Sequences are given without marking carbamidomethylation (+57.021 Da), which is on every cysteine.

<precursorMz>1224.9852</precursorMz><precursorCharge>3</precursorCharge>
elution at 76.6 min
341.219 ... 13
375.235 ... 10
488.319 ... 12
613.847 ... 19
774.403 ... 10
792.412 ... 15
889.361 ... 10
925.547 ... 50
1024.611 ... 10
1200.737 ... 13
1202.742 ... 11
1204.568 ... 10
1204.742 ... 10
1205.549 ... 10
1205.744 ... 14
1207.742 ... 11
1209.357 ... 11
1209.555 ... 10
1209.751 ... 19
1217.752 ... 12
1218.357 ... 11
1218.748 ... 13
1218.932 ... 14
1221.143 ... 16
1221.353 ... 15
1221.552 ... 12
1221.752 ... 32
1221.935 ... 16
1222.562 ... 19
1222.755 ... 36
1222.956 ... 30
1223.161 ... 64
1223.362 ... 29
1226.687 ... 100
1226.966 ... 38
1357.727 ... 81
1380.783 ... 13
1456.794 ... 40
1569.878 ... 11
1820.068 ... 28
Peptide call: YLDVTSLLQGFGPLQAQGNTLVMPNTNAQILTVR
Conf.: low
Alternatives: none close
Ion assignments: 375.235: y3 | 488.319: y4 | 613.847: y11^2 | 774.403: b7-H2O | 792.412: b7 | 1226.687: y11 | 1357.727: y12 | 1456.794: y13 | 1569.878: y14

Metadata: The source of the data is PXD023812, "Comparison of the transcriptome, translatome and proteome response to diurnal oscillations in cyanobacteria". Sample from Synechocystis sp. PCC 6803 substr. GT-I. Sample details: strain: PCC 6803 substrain GT-I; material: cells; medium: BG-11; setting: turbidostat photobioreactor, artificial day-night light regime, 7% CO2. Protease: trypsin. Fragmentation was carried out by HCD, with Q Exactive HF as the instrument.